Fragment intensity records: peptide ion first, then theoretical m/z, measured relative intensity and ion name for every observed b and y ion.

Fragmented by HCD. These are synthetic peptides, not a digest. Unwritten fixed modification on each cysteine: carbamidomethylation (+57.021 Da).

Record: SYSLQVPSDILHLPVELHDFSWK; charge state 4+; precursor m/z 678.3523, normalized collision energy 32
147.113/9 "y1"
251.103/62 "b2"
333.192/8 "y2"
338.135/41 "b3"
410.193/9 "y6^2+"
420.224/8 "y3"
451.219/4 "b4"
466.735/9 "y7^2+"
503.261/4 "y12^3+"
531.256/3 "y8^2+"
567.293/18 "y4"
579.277/6 "b5"
616.993/3 "y15^3+"
629.317/33 "y10^2+"
646.004/6 "y16^3+"
678.346/100 "b6"
682.320/12 "y5"
685.859/12 "y11^2+"
711.377/12 "y18^3+"
754.388/15 "y12^2+"
810.930/7 "y13^2+"
819.378/15 "y6"
867.472/5 "y14^2+"
924.986/5 "y15^2+"
932.462/8 "y7"
968.502/14 "y16^2+"
1017.028/85 "y17^2+"
1061.505/8 "y8"
1066.562/12 "y18^2+"
1130.592/2 "y19^2+"
1160.573/3 "y9"
1257.626/57 "y10"
1370.710/11 "y11"
1507.769/7 "y12"
1620.853/2 "y13"

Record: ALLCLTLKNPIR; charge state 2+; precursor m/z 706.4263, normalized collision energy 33
175.119/43 "y1"
185.128/64 "b2"
298.213/22 "b3"
385.256/22 "y3"
458.243/21 "b4"
477.808/14 "y8^2+"
499.299/37 "y4"
557.824/45 "y9^2+"
614.366/62 "y10^2+"
627.394/38 "y5"
670.908/9 "y11^2+"
740.478/37 "y6"
841.525/100 "y7"
954.609/71 "y8"
1027.597/6 "b9"
1114.640/85 "y9"
1227.724/34 "y10"

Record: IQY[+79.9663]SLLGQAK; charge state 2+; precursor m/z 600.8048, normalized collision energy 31
147.113/11 "y1"
218.150/21 "y2"
242.150/39 "b2"
346.208/7 "y3"
403.230/74 "y4"
485.180/16 "b3"
516.314/33 "y5"
544.263/38 "y9^2+"
572.212/8 "b4"
629.398/12 "y6"
685.296/8 "b5"
716.430/33 "y7"
798.380/3 "b6"
959.460/100 "y8"
1087.518/9 "y9"

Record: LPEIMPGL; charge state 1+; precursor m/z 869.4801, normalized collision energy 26
211.144/5 "b2"
286.176/34 "y3"
340.187/36 "b3"
417.217/23 "y4"
453.271/42 "b4"
584.311/100 "b5"
681.364/6 "b6"
756.396/5 "y7"

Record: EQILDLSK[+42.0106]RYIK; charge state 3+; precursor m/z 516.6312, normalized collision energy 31
147.113/10 "y1"
258.108/8 "b2"
260.197/3 "y2"
371.193/1 "b3"
418.753/12 "y6^2+"
475.295/41 "y7^2+"
532.809/71 "y8^2+"
579.361/3 "y4"
589.351/100 "y9^2+"
645.893/62 "y10^2+"
709.922/2 "y11^2+"
749.467/3 "y5"
836.499/13 "y6"
949.583/5 "y7"
1064.610/11 "y8"
1177.694/2 "y9"

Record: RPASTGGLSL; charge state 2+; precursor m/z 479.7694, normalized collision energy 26
132.102/26 "y1"
219.134/81 "y2"
254.161/2 "b2"
314.164/5 "b7^2+"
325.198/2 "b3"
332.218/1 "y3"
370.706/12 "b8^2+"
412.230/2 "b4"
414.222/37 "b9^2+"
513.278/3 "b5"
570.299/5 "b6"
627.321/36 "b7"
740.405/100 "b8"
827.437/35 "b9"

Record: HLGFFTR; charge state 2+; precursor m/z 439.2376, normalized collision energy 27
175.119/5 "y1"
251.150/45 "b2"
308.172/2 "b3"
423.235/2 "y3"
570.303/5 "y4"
627.325/100 "y5"
740.409/46 "y6"

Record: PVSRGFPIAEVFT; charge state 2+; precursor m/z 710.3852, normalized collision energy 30
120.066/4 "y1"
197.128/3 "b2"
267.134/36 "y2"
322.679/2 "b6^2+"
366.202/1 "y3"
371.206/12 "b7^2+"
427.748/16 "b8^2+"
440.262/2 "b4"
463.266/37 "b9^2+"
527.788/100 "b10^2+"
577.322/13 "b11^2+"
644.352/16 "b6"
741.404/1 "b7"
776.419/2 "y7"
854.488/18 "b8"
925.525/18 "b9"
1054.568/70 "b10"
1153.636/36 "b11"

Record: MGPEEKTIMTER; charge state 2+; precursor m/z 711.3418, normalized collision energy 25
175.119/19 "y1"
286.122/7 "b3"
304.162/3 "y2"
405.209/4 "y3"
415.165/12 "b4"
536.250/14 "y4"
544.207/15 "b5"
617.311/100 "y10^2+"
645.822/80 "y11^2+"
649.334/9 "y5"
672.302/9 "b6"
750.381/50 "y6"
773.350/8 "b7"
878.476/33 "y7"
886.434/8 "b8"
1007.519/27 "y8"
1017.474/7 "b9"
1136.562/7 "y9"
1247.565/4 "b11"